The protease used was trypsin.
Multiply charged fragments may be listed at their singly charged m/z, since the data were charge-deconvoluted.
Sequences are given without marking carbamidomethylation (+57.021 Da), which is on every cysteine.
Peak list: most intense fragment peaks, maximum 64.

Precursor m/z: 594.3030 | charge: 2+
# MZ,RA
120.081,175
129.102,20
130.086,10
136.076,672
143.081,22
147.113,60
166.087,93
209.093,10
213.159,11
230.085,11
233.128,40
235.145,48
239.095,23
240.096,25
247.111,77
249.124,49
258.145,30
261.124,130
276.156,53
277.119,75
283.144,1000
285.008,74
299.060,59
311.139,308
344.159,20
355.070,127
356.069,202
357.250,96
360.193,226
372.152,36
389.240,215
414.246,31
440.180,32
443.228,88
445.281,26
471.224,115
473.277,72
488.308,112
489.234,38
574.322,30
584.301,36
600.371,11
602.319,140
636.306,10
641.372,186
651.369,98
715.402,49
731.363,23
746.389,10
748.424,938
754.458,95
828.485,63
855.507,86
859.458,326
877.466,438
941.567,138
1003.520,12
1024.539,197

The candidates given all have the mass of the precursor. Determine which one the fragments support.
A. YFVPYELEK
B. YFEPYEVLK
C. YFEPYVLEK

Pick C, YFEPYVLEK.

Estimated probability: 99%
Matched peaks: y1 147.113, y2 276.156, y3 389.240, y4 488.308, y5 651.369, y6 748.424, y7 877.466, y8 1024.539, b2 311.139, b3 440.180, y1-H2O 129.102, y1-NH3 130.086, y2-H2O 258.145, y7-H2O 859.458, a2 283.144, internal-VL 213.159, internal-PY-CO 233.128, internal-FE-CO 249.124, internal-PY 261.124, internal-FE 277.119, internal-PYV 360.193, internal-PYVL 473.277, internal-EPYV 489.234, internal-PYVLE 602.319, imm(F) 120.081, imm(Y) 136.076